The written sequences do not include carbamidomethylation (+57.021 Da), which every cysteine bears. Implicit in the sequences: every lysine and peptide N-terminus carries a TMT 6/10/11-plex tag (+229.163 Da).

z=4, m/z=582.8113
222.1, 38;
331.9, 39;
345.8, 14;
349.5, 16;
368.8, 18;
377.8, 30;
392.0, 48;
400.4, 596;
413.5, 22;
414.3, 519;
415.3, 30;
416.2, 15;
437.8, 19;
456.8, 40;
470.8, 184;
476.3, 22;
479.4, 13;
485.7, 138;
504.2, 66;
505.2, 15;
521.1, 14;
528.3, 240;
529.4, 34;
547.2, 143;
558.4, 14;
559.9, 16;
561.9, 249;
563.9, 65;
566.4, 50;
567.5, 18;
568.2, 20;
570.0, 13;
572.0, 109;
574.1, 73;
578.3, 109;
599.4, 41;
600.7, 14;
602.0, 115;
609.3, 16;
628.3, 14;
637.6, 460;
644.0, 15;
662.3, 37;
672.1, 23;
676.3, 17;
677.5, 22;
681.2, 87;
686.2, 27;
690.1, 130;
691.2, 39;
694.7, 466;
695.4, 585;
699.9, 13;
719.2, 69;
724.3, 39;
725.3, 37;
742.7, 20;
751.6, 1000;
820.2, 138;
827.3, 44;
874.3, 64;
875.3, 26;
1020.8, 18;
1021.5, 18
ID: NCWHLDAATRPTFLQLR
Chance of being right: 0.99
Modifications: only the fixed ones; Elemental formula: C101[13C]4H163N30[15N]O27S; Theoretical neutral mass: 2327.2160 Da; Error: +0.0 ppm; Share of listed intensity explained: 62%; Bonds covered: 9 of 16; Species: Mus musculus; Residues the ladder does not order: N1-C2, T9-R10, P11-Q15, L16-R17
Peak assignments:
222.1, 38 [?];
331.9, 39 [?];
345.8, 14 [?];
349.5, 16 [?];
368.8, 18 [?];
377.8, 30 [?];
392.0, 48 [?];
400.4, 596 [?];
413.5, 22 [?];
414.3, 519 [b_4²⁺];
415.3, 30 [?];
416.2, 15 [?];
437.8, 19 [?];
456.8, 40 [?];
470.8, 184 [b_5²⁺];
476.3, 22 [?];
479.4, 13 [?];
485.7, 138 [b_10³⁺];
504.2, 66 [b_2];
505.2, 15 [b_2 13C];
521.1, 14 [?];
528.3, 240 [b_6²⁺];
529.4, 34 [?];
547.2, 143 [y_14³⁺];
558.4, 14 [?];
559.9, 16 [?];
561.9, 249 [?];
563.9, 65 [b_7²⁺];
566.4, 50 [y_9²⁺];
567.5, 18 [?];
568.2, 20 [?];
570.0, 13 [?];
572.0, 109 [?];
574.1, 73 [?];
578.3, 109 [precursor-H2O⁴⁺];
599.4, 41 [b_8²⁺];
600.7, 14 [?];
602.0, 115 [y_10²⁺];
609.3, 16 [?];
628.3, 14 [?];
637.6, 460 [y_11²⁺];
644.0, 15 [?];
662.3, 37 [?];
672.1, 23 [?];
676.3, 17 [?];
677.5, 22 [?];
681.2, 87 [b_15³⁺];
686.2, 27 [?];
690.1, 130 [b_3];
691.2, 39 [b_3 13C];
694.7, 466 [y_12²⁺];
695.4, 585 [?];
699.9, 13 [?];
719.2, 69 [?];
724.3, 39 [?];
725.3, 37 [?];
742.7, 20 [?];
751.6, 1000 [y_13²⁺];
820.2, 138 [y_14²⁺];
827.3, 44 [b_4];
874.3, 64 [y_7];
875.3, 26 [y_7 13C];
1020.8, 18 [?];
1021.5, 18 [?]

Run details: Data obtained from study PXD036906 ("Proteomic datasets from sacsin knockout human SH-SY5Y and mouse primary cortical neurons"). This one is from Mus musculus. Proteolysis: trypsin. The experiment used CID for fragmentation. Expect fragment mass errors of up to 0.5 m/z.